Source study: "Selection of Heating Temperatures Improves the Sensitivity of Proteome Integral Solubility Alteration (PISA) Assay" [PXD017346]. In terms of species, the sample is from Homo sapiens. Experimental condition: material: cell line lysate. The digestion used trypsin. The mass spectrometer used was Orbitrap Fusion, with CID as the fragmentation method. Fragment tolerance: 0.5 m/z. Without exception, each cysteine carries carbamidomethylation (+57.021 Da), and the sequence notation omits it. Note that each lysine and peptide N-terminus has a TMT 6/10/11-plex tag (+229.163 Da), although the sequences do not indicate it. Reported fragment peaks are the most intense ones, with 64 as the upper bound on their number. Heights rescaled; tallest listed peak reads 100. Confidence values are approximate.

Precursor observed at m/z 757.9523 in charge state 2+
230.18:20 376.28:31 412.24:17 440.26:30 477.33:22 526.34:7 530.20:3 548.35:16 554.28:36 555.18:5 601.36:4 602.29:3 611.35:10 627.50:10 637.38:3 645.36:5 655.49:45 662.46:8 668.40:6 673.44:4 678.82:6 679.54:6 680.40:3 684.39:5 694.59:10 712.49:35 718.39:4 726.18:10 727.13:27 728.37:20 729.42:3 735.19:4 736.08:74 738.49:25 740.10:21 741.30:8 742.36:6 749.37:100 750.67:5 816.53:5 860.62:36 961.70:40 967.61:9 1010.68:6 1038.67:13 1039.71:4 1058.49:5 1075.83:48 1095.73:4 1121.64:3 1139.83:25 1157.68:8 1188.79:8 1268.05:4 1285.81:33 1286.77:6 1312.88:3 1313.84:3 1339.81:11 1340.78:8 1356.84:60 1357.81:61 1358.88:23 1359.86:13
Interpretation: PLNTTPNATK, high, 99%
Mods: only the fixed ones
Molecular formula: C61[13C]8H117N15[15N]2O20
Mass error: +2.0 ppm
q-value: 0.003
From protein: Serine/threonine-protein phosphatase 1 regulatory subunit 10 (PPP1R10, Q96QC0)
Fragment annotation:
y(1)	376.28
y(2)	477.33
y(3)	548.35
y(4)	662.46
y(6)	860.62
y(7)	961.70
y(8)	1075.83
y(9)	1188.79
b(2)	440.26
b(3)	554.28
b(4)	655.49
b(7)	967.61
b(8)	1038.67
b(9)	1139.83
y(4)-NH3	645.36
b(4)-H2O	637.38
b(5)-H2O	738.49
b(9)-H2O	1121.64
a(2)	412.24
a(3)	526.34
a(4)	627.50
a(8)	1010.68
precursor-H2O++	749.37
b(3) 13C	555.18
b(8) 13C	1039.71